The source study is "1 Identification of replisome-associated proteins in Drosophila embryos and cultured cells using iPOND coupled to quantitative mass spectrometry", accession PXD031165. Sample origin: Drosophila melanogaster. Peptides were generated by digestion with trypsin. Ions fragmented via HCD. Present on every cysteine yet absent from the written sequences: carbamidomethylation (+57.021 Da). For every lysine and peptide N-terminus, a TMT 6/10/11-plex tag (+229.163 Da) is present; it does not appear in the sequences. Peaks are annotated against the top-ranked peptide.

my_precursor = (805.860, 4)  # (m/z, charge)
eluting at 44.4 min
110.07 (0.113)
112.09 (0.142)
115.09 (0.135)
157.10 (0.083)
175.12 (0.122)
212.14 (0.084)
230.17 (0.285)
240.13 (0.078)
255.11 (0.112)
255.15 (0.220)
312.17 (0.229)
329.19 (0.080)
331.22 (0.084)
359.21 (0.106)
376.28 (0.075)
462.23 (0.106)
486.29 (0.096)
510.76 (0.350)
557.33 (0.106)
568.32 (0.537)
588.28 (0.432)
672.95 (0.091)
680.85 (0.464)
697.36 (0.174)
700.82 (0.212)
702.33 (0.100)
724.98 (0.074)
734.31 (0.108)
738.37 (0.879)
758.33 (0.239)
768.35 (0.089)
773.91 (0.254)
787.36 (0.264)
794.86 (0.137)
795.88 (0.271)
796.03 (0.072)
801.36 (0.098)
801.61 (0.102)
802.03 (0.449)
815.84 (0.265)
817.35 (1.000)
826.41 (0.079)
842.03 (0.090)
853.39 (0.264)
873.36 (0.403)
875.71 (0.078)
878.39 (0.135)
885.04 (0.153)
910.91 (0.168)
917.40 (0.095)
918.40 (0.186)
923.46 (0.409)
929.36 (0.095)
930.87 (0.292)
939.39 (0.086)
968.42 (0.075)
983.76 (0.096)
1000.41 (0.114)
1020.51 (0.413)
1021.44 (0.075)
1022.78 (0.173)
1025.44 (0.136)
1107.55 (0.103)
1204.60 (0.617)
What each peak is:
175.12 → y_1
329.19 → y_3
568.32 → y_6
697.36 → y_7
826.41 → y_8
923.46 → y_9
462.23 → y_9²⁺
1020.51 → y_10
510.76 → y_10²⁺
1107.55 → y_11
1204.60 → y_12
680.85 → y_13²⁺
738.37 → y_14²⁺
795.88 → y_15²⁺
853.39 → y_16²⁺
910.91 → y_17²⁺
968.42 → y_18²⁺
1025.44 → y_19²⁺
768.35 → y_21³⁺
802.03 → y_22³⁺
878.39 → y_24³⁺
359.21 → b_1
588.28 → b_3
702.33 → b_4
817.35 → b_5
918.40 → b_6
700.82 → b_10²⁺
758.33 → b_11²⁺
815.84 → b_12²⁺
873.36 → b_13²⁺
930.87 → b_14²⁺
672.95 → b_15³⁺
734.31 → b_17³⁺
842.03 → b_20³⁺
885.04 → b_21³⁺
917.40 → b_22³⁺
983.76 → b_25³⁺
255.15 → y_2-NH3
312.17 → y_3-NH3
1000.41 → b_15-NH3²⁺
331.22 → a_1
801.36 → parent-H2O⁴⁺
801.61 → parent-NH3⁴⁺
240.13 → internal-PAA
112.09 → imm R-NH3
230.17 → whole tag
Rank 1: ENDNDTPRNDDDDDRPSPPEEPAAGPR [0.99]
Bond coverage: 23 of 26
Stretches of unproven order: N2-D3, P7-R8